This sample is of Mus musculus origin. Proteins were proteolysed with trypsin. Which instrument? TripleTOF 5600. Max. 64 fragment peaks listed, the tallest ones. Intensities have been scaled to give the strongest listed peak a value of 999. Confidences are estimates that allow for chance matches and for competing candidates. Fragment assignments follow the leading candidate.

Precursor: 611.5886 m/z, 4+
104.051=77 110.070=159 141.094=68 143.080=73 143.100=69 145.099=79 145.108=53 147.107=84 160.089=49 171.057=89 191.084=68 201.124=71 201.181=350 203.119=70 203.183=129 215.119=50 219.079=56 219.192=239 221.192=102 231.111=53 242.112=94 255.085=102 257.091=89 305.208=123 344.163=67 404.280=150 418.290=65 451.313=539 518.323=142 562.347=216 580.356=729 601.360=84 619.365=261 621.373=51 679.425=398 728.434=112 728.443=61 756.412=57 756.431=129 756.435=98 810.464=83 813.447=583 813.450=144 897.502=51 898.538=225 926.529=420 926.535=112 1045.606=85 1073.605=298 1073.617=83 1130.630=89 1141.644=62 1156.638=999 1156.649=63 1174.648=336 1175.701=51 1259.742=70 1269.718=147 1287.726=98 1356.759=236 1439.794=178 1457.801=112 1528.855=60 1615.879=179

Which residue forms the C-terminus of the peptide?
Lysine (K).

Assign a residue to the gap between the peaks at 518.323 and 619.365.
That is a gap of 101.042, so it matches threonine (T) (residue mass 101.048).

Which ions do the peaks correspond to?
* 451.313 = y1
* 580.356 = y2
* 679.425 = y3
* 810.464 = y4
* 897.502 = y5
* 1156.638 = y8
* 1269.718 = y9
* 404.280 = b1
* 518.323 = b2
* 619.365 = b3
* 756.431 = b4
* 813.450 = b5
* 926.535 = b6
* 1073.605 = b7
* 1174.648 = b8
* 1287.726 = b9
* 562.347 = y2-H2O
* 601.360 = b3-H2O
* 1356.759 = b10-H2O
* 1457.801 = b11-H2O
* 1528.855 = b12-H2O
* 1615.879 = b13-H2O
* 728.434 = a4
* 898.538 = a6
* 1045.606 = a7
* 1259.742 = a9
* 191.084 = int(SM-CO)
* 201.124 = int(IS)
* 219.079 = int(SM)
* 104.051 = immonium M
* 110.070 = immonium H

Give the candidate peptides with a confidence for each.
(+304.21)-VNTHGIFTISTASMVEK(+304.21)
Certainty: 99%